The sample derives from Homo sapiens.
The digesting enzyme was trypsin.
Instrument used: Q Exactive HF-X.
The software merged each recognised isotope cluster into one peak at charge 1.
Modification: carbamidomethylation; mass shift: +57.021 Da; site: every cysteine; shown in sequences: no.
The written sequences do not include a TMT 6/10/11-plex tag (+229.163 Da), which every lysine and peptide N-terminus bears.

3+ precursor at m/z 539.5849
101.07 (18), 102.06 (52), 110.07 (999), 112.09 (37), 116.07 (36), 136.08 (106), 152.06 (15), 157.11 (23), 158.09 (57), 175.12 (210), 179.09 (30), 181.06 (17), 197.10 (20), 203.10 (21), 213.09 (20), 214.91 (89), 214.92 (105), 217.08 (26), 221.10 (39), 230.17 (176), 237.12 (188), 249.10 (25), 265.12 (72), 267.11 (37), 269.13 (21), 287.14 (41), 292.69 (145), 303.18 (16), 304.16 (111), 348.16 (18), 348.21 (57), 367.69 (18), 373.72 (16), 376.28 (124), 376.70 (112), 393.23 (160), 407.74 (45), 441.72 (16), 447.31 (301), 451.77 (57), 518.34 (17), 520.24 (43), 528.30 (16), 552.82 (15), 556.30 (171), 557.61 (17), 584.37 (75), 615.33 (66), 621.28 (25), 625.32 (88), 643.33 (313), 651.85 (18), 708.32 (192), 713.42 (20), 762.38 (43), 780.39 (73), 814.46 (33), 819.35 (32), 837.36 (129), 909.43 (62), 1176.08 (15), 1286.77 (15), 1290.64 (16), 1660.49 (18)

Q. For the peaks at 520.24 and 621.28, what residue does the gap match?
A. Observed 101.04, residue mass 101.05, matched to threonine (T).

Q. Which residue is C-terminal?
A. The residue is arginine (R).

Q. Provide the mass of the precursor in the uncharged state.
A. Evaluating 3 × (m/z − 1.00728) gives 1615.733 Da.

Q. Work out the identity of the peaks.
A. y1 +R (175.12) | y2 +E (304.16) | y4 +SE (520.24) | y5 +T (621.28) | y6 +S (708.32) | y7 +E (837.36) | b1 +Y (393.23) | b2 +Y (556.30) | b3 +S (643.33) | b4 +H (780.39) | b5 +E (909.43) | y1-18 (157.11) | y1-17 (158.09) | y2-17 (287.14) | y7-18 (819.35) | b3-18 (625.32) | b4-18 (762.38) | a2 (528.30) | a3 (615.33) | internal ES (217.08) | internal HE-18 (249.10) | internal HE (267.11) | Imm-E (102.06) | Imm-H (110.07) | Imm-R-17 (112.09) | Imm-Y (136.08) | cleaved tag (230.17)

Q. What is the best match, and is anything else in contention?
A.
  YYSHESTSEER: 0.99

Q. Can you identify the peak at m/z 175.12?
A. Peak at m/z 175.12, assigned y1: the last residue (R), charge 1+.

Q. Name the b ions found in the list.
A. b1, b2, b3, b4 and b5.

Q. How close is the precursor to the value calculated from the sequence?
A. Using the theoretical m/z of 539.5845, one obtains an error of +0.7 ppm.

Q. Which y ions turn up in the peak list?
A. y1, y2, y4, y5, y6 and y7.